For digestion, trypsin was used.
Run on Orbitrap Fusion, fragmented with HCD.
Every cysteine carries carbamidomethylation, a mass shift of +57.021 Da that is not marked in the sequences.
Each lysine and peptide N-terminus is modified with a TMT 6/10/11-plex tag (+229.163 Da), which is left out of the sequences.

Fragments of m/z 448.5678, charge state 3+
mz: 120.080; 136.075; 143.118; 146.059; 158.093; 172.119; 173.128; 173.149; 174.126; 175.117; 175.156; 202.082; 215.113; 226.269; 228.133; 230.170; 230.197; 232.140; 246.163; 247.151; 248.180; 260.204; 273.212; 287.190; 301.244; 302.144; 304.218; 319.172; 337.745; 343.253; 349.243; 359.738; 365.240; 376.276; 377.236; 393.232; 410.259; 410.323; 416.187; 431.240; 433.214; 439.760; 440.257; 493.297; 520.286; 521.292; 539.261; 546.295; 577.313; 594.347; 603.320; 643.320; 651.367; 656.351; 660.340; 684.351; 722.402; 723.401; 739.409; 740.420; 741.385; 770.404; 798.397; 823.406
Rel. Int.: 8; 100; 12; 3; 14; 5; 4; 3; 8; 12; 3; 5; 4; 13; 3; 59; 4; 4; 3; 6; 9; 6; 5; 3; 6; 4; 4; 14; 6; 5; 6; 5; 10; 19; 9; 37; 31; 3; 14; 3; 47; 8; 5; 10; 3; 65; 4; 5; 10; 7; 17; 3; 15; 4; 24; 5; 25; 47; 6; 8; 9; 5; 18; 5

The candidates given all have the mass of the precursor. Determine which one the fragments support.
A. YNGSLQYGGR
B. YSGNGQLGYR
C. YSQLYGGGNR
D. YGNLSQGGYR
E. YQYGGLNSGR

Answer: E, YQYGGLNSGR. The counts of b and y ions that match are 3 for A, 2 for B, 2 for C, 2 for D and 12 for E.

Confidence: 99%
Annotation: 175.117 y1, 232.140 y2, 319.172 y3, 433.214 y4, 546.295 y5, 603.320 y6, 660.340 y7, 823.406 y8, 393.232 b1, 521.292 b2, 684.351 b3, 798.397 b5, 158.093 y1-17, 215.113 y2-17, 302.144 y3-17, 416.187 y4-17, 643.320 y7-17, 365.240 a1, 493.297 a2, 770.404 a5, 202.082 int(NS), 228.133 int(LN), 136.075 imm. Y, 230.170 cleaved tag